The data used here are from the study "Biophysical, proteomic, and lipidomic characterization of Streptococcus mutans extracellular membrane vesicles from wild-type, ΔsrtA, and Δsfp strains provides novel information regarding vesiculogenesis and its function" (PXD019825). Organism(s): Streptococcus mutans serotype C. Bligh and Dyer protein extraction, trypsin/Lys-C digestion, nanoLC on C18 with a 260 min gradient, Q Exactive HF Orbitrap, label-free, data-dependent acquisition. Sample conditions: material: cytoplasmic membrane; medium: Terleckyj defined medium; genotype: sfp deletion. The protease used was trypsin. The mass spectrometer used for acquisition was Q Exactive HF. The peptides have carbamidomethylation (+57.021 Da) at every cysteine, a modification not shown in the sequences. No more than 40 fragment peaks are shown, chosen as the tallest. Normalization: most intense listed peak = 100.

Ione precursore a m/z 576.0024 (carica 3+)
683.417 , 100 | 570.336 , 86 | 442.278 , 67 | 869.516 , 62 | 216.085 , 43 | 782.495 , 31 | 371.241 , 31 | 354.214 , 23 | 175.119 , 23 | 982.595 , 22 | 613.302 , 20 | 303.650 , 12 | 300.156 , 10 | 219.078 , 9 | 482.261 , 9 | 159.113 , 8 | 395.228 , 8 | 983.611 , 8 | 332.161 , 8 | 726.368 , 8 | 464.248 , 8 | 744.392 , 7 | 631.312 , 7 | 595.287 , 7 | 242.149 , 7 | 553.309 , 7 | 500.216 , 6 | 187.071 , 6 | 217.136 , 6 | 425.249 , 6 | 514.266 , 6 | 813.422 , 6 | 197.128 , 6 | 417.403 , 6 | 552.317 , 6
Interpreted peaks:
683.42  y6
570.34  y5
442.28  y4
869.52  y8
782.50  y7
371.24  y3
354.21  y3-NH3
175.12  y1
982.60  y9
613.30  b6-H2O
300.16  b3
219.08  int(SM)
482.26  b5-H2O
395.23  b4-H2O
332.16  int(LSM)
744.39  b7
631.31  b6
242.15  int(LQ)
553.31  y5-NH3
187.07  b2
425.25  y4-NH3
197.13  int(PV)
Leading candidate: EGLLSMLLSVLQAPVR (prob. 0.99)
PTMs: none | Chemical formula: C77H136N20O22S | Share of listed intensity explained: 81% | Backbone bonds with an ion: 11 of 15 | Neutral mass: 1724.985 Da | Residues the ladder does not order: E1-G2, L4-M6, P14-V15